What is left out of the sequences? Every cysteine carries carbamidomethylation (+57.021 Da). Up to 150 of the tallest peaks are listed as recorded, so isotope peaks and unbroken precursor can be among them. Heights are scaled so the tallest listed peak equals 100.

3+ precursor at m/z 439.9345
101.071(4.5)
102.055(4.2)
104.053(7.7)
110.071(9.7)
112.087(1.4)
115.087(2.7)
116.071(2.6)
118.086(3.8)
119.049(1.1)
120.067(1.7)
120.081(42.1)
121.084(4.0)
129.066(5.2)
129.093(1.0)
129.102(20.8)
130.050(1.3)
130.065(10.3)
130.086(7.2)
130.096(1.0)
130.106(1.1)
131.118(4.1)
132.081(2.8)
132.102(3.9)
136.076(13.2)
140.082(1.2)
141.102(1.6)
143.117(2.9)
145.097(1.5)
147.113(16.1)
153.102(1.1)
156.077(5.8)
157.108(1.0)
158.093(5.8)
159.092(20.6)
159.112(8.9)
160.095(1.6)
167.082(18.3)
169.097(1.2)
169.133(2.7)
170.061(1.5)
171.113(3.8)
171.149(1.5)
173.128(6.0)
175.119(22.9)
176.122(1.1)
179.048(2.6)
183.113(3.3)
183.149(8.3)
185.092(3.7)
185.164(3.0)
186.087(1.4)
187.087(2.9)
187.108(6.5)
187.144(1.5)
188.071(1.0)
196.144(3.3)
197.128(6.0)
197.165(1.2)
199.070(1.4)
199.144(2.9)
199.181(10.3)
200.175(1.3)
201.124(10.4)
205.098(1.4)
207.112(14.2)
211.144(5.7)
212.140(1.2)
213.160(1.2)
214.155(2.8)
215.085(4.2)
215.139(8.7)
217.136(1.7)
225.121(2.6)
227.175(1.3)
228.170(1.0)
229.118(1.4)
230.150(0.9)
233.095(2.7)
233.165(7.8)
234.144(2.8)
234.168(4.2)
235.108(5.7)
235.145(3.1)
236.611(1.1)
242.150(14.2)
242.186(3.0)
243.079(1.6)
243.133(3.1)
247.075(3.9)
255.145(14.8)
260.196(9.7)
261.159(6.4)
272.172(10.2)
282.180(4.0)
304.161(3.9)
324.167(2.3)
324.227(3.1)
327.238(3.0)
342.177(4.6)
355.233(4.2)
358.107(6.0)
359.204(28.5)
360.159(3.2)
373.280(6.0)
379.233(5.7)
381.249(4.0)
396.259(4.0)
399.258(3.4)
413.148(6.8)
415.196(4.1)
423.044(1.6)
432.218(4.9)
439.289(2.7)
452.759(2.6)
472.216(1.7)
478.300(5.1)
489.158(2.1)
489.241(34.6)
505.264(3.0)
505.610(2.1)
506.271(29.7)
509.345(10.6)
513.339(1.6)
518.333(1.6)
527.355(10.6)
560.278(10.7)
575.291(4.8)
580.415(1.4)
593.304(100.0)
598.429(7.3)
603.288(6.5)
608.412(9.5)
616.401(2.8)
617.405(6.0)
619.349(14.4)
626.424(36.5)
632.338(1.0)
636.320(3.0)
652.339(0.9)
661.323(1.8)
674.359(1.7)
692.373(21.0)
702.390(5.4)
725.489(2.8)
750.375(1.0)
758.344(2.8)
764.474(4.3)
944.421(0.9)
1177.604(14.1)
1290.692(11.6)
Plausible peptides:
1. KVVLSVVSFSPR	99%
Modifications: none
Chemical formula: C61H104N16O16
Calculated mass: 1316.7816 Da
Mass error: +0.0 ppm
Explained intensity: 52%
Bond coverage: 9 of 11
Protein's organism: Nematostella vectensis
Matched peaks: 112.087 = Imm-R-NH3, 120.081 = Imm-F, 121.084 = Imm-F+i, 157.108 = y1-H2O, 158.093 = y1-NH3, 159.112 = internal SV-CO, 167.082 = internal SP-H2O, 169.097 = internal SV-H2O, 171.149 = internal VV-CO, 173.128 = internal LS-CO, 175.119 = y1, 176.122 = y1+i, 183.113 = internal LS-H2O, 185.092 = internal SP, 185.164 = internal VL-CO, 187.108 = internal SV, 199.144 = internal VV, 200.175 = a2, 201.124 = internal LS, 207.112 = internal SF-CO, 211.144 = b2-NH3, 213.160 = internal VL, 228.170 = b2, 235.108 = internal SF, 255.145 = y2-NH3, 272.172 = y2, 327.238 = b3, 342.177 = y3-NH3, 359.204 = y3, 399.258 = internal VVLS, 489.241 = y4-NH3, 506.271 = y4, 509.345 = b5-H2O, 527.355 = b5, 575.291 = y5-H2O, 593.304 = y5, 598.429 = a6, 608.412 = b6-H2O, 626.424 = b6, 674.359 = y6-H2O, 692.373 = y6, 725.489 = b7

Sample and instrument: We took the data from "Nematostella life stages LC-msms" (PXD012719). The sample was obtained from Nematostella vectensis. Peptides were generated by digestion with trypsin. The peptides were measured on Q Exactive. Fragment m/z values are singly charged equivalents where a charge could be assigned, and as recorded otherwise.